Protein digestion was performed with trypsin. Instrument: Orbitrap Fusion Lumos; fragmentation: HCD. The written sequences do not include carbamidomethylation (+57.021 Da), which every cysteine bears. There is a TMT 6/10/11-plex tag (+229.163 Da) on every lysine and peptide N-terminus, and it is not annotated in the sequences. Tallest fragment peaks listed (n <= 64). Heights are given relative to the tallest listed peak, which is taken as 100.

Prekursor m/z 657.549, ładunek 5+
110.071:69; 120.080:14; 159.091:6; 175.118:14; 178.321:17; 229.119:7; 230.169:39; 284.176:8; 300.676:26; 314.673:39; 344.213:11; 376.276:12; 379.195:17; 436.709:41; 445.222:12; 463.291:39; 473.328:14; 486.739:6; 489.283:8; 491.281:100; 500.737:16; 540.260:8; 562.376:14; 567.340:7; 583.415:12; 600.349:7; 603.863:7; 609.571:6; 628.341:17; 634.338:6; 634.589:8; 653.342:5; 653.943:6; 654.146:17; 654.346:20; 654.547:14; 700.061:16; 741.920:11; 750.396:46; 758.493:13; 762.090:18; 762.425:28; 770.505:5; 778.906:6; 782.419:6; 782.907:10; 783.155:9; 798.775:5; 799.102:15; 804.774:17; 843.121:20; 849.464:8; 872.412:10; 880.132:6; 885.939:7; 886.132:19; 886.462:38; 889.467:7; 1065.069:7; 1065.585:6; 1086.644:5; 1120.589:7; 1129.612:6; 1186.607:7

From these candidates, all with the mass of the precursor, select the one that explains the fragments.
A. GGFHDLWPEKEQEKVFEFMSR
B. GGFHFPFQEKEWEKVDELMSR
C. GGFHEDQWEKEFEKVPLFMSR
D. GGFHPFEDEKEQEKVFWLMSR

The peptide is GGFHEDQWEKEFEKVPLFMSR (C).

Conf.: very strong
Assignments: 110.071 H immonium, 120.080 F immonium, 159.091 W immonium, 175.118 y1, 230.169 intact tag, 314.673 b4(2+), 344.213 b2, 379.195 b5(2+), 436.709 b6(2+), 463.291 a3, 491.281 b3, 500.737 b7(2+), 540.260 y4, 600.349 a4, 603.863 y8(2+), 628.341 b4, 653.342 y5, 653.943 parent-H2O(5+), 654.146 parent-NH3(5+), 654.346 parent-NH3(5+)+i, 654.547 parent-NH3(5+)+2i, 700.061 y13(3+), 741.920 y10(2+), 750.396 y6, 762.090 y14(3+), 762.425 y14(3+)+i, 804.774 y15(3+), 843.121 y16(3+), 849.464 y7, 872.412 b6, 886.132 y17(3+), 886.462 y17(3+)+i